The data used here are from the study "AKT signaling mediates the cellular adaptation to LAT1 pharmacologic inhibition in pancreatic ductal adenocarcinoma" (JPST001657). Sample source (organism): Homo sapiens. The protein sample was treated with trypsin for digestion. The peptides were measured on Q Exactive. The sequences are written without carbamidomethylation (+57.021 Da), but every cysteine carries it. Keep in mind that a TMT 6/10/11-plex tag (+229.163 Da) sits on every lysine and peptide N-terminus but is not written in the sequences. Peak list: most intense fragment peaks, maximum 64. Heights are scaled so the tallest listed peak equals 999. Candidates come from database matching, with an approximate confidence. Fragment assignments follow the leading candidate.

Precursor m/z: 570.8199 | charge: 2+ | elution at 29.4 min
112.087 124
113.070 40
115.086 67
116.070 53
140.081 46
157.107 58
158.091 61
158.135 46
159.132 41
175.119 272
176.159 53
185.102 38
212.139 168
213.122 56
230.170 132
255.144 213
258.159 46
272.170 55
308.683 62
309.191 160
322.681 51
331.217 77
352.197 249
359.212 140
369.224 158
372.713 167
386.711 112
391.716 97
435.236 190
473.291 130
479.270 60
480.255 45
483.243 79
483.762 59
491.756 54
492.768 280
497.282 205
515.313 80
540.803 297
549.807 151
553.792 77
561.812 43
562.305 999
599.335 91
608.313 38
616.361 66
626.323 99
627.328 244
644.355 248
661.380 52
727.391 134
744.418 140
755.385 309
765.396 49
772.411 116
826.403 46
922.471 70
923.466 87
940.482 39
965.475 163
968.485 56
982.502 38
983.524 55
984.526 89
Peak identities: 175.12 -> y1+ +R; 272.17 -> y2+ +P; 369.22 -> y3+ +P; 497.28 -> y4+ +Q; 626.32 -> y5+ +E; 391.72 -> y6++ +R; 359.21 -> b1+ +E; 515.31 -> b2+ +R; 644.36 -> b3+ +E; 772.41 -> b4+ +Q; 386.71 -> b4++; 435.24 -> b5++ +P; 483.76 -> b6++ +P; 157.11 -> y1-H2O+; 158.09 -> y1-NH3+; 255.14 -> y2-NH3+; 352.20 -> y3-NH3+; 479.27 -> y4-H2O+; 480.26 -> y4-NH3+; 608.31 -> y5-H2O+; 765.40 -> y6-NH3+; 627.33 -> b3-NH3+; 755.39 -> b4-NH3+; 331.22 -> a1+; 616.36 -> a3+; 744.42 -> a4+; 561.81 -> parent-H2O++; 562.31 -> parent-NH3++; 112.09 -> R-NH3 immonium; 230.17 -> whole tag
Hits:
1) EREQPPR, probability 99%
Calculated mass: 1139.6250 Da
Precursor mass error: +0.2 ppm
Explained intensity: 61%
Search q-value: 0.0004
Measured neutral mass: 1139.625 Da